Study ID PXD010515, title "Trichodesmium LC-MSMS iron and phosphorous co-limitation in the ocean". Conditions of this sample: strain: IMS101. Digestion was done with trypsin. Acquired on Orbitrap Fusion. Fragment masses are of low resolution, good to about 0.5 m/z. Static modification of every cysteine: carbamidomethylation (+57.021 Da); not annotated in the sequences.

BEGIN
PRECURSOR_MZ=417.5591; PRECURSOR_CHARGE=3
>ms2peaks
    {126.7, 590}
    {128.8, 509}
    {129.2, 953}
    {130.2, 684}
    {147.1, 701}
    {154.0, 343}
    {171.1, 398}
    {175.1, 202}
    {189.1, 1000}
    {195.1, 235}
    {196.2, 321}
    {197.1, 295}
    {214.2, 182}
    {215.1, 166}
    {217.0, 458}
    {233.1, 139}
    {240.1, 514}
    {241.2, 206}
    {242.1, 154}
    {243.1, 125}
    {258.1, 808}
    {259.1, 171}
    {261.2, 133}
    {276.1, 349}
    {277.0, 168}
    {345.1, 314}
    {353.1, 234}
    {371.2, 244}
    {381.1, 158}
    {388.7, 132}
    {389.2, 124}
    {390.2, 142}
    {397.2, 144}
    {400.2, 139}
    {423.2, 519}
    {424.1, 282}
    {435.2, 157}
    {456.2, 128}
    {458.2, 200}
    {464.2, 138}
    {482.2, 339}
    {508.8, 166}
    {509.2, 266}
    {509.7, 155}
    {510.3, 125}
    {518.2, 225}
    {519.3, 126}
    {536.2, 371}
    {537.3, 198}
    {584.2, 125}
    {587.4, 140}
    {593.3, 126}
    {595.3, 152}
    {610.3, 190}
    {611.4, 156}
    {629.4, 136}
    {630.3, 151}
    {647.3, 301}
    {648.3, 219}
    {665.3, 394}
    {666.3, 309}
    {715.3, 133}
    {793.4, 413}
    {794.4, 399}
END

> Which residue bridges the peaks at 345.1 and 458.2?
Peak-to-peak difference 113.1; matches leucine or isoleucine (L/I), residue mass 113.1.

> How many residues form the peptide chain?
It has 10 residues.

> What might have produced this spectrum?
SEQIKELFEK [confident]

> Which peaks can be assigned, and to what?
y1 147.1, y2 276.1, y3 423.2, y4 536.2, y5 665.3, y6 793.4, y6++ 397.2, b2 217.0, b3 345.1, b4 458.2, b6 715.3, a2 189.1, y4-H2O or y8++ 518.2

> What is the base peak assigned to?
Peak m/z 189.1 -> a2: the first 2 residues (SE), charge 1+, minus CO.

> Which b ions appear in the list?
b2, b3, b4 and b6.

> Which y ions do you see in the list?
y1, y2, y3, y4, y5 and y6.

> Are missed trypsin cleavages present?
The enzyme failed to cut after K5, giving a count of 1.